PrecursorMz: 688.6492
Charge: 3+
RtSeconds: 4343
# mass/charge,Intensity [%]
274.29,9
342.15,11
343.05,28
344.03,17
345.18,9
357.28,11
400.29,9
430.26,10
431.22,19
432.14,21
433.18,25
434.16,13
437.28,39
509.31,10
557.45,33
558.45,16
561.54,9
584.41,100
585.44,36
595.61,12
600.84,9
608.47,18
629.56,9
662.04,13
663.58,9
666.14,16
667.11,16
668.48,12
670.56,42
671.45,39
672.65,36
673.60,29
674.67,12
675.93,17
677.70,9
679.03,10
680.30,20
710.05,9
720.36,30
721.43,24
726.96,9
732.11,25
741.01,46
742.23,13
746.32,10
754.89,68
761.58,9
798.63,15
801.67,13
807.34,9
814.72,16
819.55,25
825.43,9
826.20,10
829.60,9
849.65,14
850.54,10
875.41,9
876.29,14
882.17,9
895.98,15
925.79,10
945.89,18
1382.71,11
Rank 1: GAWLEYETDSNDVFYVR
Assignment confidence: 0.99
Modifications: none | Elemental formula: C94H130N22O31 | Calculated mass: 2062.9272 Da | Matched intensity: 33% | Bonds covered: 9 of 16 | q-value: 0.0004 | Observed mass: 2062.926 Da
Ions assigned: 274.29 is y2; 437.28 is y3; 584.41 is y4; 798.63 is y6; 608.47 is y10(2+); 875.41 is y14(2+); 557.45 is b5; 720.36 is b6; 741.01 is b13(2+); 814.72 is b14(2+); 895.98 is b15(2+); 945.89 is b16(2+); 558.45 is b5 M+1; 585.44 is y4 M+1

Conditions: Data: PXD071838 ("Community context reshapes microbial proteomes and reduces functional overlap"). Proteolytic enzyme: trypsin. Ion dissociation was performed by CID. MS2 resolution: low (0.5 m/z tolerance).